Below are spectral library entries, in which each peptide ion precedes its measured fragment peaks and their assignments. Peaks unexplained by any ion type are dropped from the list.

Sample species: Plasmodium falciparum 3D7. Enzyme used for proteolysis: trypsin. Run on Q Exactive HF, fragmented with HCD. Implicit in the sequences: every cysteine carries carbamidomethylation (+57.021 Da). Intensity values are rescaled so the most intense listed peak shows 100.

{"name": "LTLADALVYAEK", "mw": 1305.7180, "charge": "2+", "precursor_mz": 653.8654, "moz": [129.102,130.086,136.075,147.112,157.133,185.128,187.144,197.128,215.139,235.107,276.155,284.196,286.174,300.155,310.212,347.192,364.147,371.189,399.220,510.255,609.324,722.407,793.450,908.472,979.508,1092.593,1193.637], "rel": [16,14,12,19,18,15,100,57,57,8,16,7,8,35,37,29,8,19,14,64,30,15,20,41,48,24,8], "ion": ["y1-H2O","y1-NH3","immonium Y","y1","internal LA-CO","internal LA","a2","b2-H2O","b2","internal YA","y2","internal ALV","internal TLA","internal LAD","b3-H2O","y3","internal YAE","internal LADA","internal DALV","y4","y5","y6","y7","y8","y9","y10","y11"]}
ID confidence: 99%